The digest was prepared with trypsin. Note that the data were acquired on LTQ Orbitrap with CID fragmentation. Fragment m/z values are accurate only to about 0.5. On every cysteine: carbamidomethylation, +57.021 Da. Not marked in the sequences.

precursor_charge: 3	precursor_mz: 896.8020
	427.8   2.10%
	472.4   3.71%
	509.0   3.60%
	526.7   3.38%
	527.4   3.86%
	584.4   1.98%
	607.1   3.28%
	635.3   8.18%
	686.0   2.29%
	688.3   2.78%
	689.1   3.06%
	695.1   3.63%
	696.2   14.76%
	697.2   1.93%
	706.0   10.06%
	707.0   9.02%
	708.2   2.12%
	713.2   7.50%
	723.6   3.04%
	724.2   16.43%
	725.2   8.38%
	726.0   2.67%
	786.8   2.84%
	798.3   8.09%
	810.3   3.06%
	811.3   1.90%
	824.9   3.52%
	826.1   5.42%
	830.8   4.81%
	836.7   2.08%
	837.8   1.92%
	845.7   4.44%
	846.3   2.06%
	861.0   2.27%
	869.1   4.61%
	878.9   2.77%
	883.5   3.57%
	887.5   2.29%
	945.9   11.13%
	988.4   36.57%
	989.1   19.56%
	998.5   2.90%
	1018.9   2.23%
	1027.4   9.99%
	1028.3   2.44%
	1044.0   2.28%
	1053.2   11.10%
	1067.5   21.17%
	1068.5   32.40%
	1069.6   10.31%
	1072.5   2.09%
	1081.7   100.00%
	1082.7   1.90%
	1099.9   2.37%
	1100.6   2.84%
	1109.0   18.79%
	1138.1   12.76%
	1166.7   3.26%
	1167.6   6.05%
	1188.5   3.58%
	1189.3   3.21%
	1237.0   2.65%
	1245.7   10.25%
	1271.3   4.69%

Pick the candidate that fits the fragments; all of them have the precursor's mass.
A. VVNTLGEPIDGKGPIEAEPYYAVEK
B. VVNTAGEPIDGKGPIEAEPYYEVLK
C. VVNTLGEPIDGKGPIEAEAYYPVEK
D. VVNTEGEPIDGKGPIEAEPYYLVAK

VVNTLGEPIDGKGPIEAEAYYPVEK (C). How many b and y ions does each candidate match? 18 for A, 9 for B, 24 for C and 9 for D.

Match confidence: very high
Marked peaks:
527.4  b5
584.4  b6
635.3  y5
713.2  b7
724.2  y13-H2O++
798.3  y6
826.1  y15++
883.5  y16++
945.9  b19++
988.4  y18++
998.5  y8
1027.4  b20++
1053.2  y19++
1067.5  a11
1081.7  y20++
1109.0  b21++
1138.1  y21++
1188.5  y22++
1245.7  y23++